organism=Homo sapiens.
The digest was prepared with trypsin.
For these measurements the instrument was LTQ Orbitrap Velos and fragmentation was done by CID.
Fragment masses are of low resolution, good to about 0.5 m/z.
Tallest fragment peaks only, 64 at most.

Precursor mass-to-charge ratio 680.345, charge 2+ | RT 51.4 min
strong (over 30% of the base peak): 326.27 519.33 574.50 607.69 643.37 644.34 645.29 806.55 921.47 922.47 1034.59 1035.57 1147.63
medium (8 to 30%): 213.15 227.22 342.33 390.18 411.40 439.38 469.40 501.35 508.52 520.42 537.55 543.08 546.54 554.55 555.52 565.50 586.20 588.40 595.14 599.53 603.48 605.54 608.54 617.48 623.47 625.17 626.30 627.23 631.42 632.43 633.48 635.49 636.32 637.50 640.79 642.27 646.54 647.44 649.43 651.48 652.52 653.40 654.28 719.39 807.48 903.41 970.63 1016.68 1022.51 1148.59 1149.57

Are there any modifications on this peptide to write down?
Yes - phosphorylation on Y10.

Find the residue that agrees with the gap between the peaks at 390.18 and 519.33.
Peak-to-peak difference 129.15; matches glutamate (E), residue mass 129.04.

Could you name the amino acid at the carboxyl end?
K, lysine.

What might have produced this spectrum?
IVLLDSSLEY(+79.97)K (prob. 99%)

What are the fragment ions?
* 1147.63 = y9
* 921.47 = y7
* 574.50 = y9(2+)
* 1034.59 = y8
* 806.55 = y6
* 922.47 = y7 M+1
* 326.27 = b3
* 1035.57 = y8 M+1
* 519.33 = y3
* 1148.59 = y9 M+1
* 807.48 = y6 M+1
* 719.39 = y5
* 632.43 = y4
* 213.15 = b2
* 554.55 = b5
* 623.47 = b6-H2O
* 390.18 = y2
* 439.38 = b4
* 411.40 = a4
* 520.42 = y3 M+1
* 970.63 = b9

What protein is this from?
T-complex protein 1 subunit gamma (CCT3, P49368), residues 238 to 248.